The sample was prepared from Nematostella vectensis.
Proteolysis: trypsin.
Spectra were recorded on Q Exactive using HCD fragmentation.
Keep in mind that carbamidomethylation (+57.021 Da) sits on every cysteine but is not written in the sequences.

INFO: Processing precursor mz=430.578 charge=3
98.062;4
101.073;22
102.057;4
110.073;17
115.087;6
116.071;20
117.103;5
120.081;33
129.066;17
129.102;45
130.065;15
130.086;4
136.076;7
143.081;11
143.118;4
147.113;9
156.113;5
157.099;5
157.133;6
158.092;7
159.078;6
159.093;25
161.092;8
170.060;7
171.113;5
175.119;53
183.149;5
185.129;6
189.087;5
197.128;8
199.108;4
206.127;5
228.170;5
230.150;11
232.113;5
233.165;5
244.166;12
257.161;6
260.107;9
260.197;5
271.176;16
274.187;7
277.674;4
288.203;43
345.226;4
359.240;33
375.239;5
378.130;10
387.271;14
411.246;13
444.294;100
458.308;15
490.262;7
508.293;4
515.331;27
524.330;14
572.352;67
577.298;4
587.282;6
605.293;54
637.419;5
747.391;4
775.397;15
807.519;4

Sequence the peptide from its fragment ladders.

For precursor m/z 430.578 and charge 3+: neutral mass 1288.712 Da.

Reading the y ions from the C-terminus, with water plus a proton (19.018) as the start:
y1 175.119: +156.101 = R
y2 288.203: +113.084 = L/I
y3 387.271: +99.068 = V
y4 444.294: +57.023 = G
y5 515.331: +71.037 = A
y6 572.352: +57.021 = G
Gap from the last y ion to MH+: 717.37 = unidentified residues

Reading from the N-terminal end, the b series starts at a proton (1.007):
b2 228.170: +227.163 = a gap, perhaps K + V
b3 375.239: +147.069 = F
b4 490.262: +115.023 = D
b5 605.293: +115.031 = D
b7 775.397: +170.104 = a gap, perhaps A + V, or G + L/I

b 605.293 plus y 572.352 differs from the neutral mass plus two protons by 113.08 = L/I

Result: [227.163]FDDLGAGVLR, incomplete where a mass is shown. L stands for leucine or isoleucine, which have the same mass.

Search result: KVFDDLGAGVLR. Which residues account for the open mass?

The gap of 227.163 is KV, calculated 227.163.
Calculated mass 1288.714 Da; observed 1288.712 Da.

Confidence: 99%
Marked peaks: 444.294 y4; 572.352 y6; 605.293 b5; 175.119 y1; 129.102 internal-GV-CO; 288.203 y2; 120.081 imm F; 515.331 y5; 129.066 internal-GA; 271.176 y2-NH3; 775.397 b7; 387.271 y3; 378.130 internal-FDD; 158.092 y1-NH3; 490.262 b4; 587.282 b5-H2O; 171.113 internal-LG; 157.099 internal-GV; 228.170 b2; 375.239 b3; 143.118 internal-LG-CO; 577.298 a5